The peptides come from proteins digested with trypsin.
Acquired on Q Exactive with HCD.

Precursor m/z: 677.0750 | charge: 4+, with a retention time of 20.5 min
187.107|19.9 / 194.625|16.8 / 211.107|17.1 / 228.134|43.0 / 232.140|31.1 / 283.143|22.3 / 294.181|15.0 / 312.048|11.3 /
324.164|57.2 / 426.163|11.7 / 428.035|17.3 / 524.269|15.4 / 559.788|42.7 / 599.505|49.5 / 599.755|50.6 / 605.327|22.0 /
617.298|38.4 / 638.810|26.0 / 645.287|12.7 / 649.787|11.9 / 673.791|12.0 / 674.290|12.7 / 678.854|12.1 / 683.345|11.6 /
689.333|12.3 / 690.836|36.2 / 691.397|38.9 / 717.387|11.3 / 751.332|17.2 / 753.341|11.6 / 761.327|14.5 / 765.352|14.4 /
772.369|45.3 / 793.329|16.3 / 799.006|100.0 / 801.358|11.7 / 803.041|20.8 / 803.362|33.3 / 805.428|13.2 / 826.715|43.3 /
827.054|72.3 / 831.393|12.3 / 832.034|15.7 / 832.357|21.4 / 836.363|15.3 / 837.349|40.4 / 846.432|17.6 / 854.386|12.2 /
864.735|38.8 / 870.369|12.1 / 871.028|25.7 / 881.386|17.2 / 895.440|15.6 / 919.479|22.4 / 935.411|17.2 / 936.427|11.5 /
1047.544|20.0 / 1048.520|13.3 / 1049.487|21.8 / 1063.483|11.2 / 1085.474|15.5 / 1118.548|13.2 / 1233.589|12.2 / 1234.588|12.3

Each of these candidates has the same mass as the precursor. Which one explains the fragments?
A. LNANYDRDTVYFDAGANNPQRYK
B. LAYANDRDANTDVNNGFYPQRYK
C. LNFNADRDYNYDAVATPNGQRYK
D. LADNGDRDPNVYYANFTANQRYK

Answer: A (LNANYDRDTVYFDAGANNPQRYK). b and y ions matched to peaks: 16 for A, 2 for B, 5 for C and 1 for D.

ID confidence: 0.99
Peaks accounted for:
y21^3+ iso1: 827.05
y13^2+: 772.37
y21^3+: 826.72
b2: 228.13
y10^2+: 559.79
y5: 691.40
y22^3+: 864.74
y11^2+: 617.30
y12^2+: 690.84
y7: 919.48
y20^3+: 803.04
y9: 1047.54
b2-17: 211.11
y9^2+: 524.27
y6: 805.43
y10: 1118.55
b6-17: 674.29
y11 iso1: 1234.59
y11: 1233.59
YFD internal: 426.16
b9: 1063.48